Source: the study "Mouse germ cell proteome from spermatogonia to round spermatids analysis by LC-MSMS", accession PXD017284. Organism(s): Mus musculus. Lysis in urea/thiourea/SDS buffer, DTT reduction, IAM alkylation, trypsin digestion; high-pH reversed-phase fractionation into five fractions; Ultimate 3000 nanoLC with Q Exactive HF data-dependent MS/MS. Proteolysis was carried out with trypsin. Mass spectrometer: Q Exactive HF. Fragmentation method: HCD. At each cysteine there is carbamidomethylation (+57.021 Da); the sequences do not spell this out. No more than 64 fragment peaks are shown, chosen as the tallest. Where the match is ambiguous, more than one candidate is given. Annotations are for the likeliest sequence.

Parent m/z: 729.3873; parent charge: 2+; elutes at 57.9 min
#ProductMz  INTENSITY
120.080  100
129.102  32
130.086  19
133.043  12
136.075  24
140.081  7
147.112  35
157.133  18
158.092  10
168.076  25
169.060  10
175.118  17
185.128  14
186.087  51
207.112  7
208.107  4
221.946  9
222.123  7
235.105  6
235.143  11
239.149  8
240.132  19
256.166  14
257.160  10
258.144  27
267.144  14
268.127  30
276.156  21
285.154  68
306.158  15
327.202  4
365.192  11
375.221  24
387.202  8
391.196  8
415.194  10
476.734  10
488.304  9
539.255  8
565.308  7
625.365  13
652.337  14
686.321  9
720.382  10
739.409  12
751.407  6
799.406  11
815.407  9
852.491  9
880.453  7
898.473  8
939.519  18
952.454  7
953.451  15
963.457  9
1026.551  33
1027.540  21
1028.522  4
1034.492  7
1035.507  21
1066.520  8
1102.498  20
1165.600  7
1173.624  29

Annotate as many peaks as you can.
147.11 [y1+ +K], 276.16 [y2+ +E], 375.22 [y3+ +V], 488.30 [y4+ +I], 625.37 [y5+ +H], 739.41 [y6+ +N], 852.49 [y7+ +L], 939.52 [y8+ +S], 1026.55 [y9+ +S], 1173.62 [y10+ +F], 186.09 [b2+ +QG], 285.15 [b3+ +V], 129.10 [y1-H2O+], 130.09 [y1-NH3+], 258.14 [y2-H2O+], 168.08 [b2-H2O+], 169.06 [b2-NH3+], 267.14 [b3-H2O+], 268.13 [b3-NH3+], 415.19 [b4-NH3+], 815.41 [b8-H2O+], 952.45 [b9-H2O+], 953.45 [b9-NH3+], 476.73 [b9-H2O++], 1066.52 [b10-NH3+], 1165.60 [b11-NH3+], 158.09 [a2+], 257.16 [a3+], 720.38 [prec-H2O++], 207.11 [internal-FS-CO], 235.11 [internal-FS], 365.19 [internal-LNH], 391.20 [internal-GVFS], 120.08 [F immonium]

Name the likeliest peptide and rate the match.
QGVFSSLNHIVEK
ID confidence: firm, 99%

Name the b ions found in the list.
b2 and b3.

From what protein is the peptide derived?
Integrator complex subunit 3 (Ints3, Q7TPD0), residues 453 to 465.

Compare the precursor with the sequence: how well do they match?
Using the theoretical m/z of 729.3910, one obtains an error of -5.1 ppm.

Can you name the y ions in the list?
y1, y2, y3, y4, y5, y6, y7, y8, y9 and y10.